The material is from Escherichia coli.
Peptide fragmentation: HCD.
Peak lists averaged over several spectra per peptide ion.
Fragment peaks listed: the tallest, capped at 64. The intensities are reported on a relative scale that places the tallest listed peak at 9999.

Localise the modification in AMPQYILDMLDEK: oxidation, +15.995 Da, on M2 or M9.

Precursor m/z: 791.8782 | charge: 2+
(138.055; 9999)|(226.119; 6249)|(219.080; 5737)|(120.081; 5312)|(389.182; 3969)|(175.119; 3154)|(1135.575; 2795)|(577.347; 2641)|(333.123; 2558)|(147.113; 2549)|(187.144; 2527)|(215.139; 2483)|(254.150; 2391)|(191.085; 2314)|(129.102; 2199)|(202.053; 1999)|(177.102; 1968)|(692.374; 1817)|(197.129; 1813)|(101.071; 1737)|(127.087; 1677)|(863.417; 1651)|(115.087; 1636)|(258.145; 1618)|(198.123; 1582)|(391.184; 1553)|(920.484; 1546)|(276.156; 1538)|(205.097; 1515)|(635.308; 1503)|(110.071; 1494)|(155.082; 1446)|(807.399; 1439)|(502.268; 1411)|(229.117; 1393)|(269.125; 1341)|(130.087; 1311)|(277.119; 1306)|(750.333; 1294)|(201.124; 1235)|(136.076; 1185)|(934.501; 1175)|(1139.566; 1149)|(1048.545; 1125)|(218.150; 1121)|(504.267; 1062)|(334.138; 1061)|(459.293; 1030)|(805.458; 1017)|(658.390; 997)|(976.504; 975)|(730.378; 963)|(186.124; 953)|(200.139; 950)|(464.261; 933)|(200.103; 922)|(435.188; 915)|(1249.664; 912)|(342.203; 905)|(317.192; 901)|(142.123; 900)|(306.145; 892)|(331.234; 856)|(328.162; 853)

M2 carries the modification: AM[+15.9949]PQYILDMLDEK. Placement on M2 fits b2+ at 219.080, y5+ at 635.308 and y7+ at 863.417; placement on M9 does not.

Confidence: high
Ions assigned: y1+ = 147.113, y2+ = 276.156, y3+ = 391.184, y4+ = 504.267, y5+ = 635.308, y6+ = 750.333, y7+ = 863.417, y8+ = 976.504, y9+ = 1139.566, b2+ = 219.080, y1-H2O+ = 129.102, y1-NH3+ = 130.087, y2-H2O+ = 258.145, b2-CH4SO+ = 155.082, a2+ = 191.085, internal ILD = 342.203, internal PQY = 389.182, internal PQYI = 502.268, internal PQYILD = 730.378, Q immonium = 101.071, Y immonium = 136.076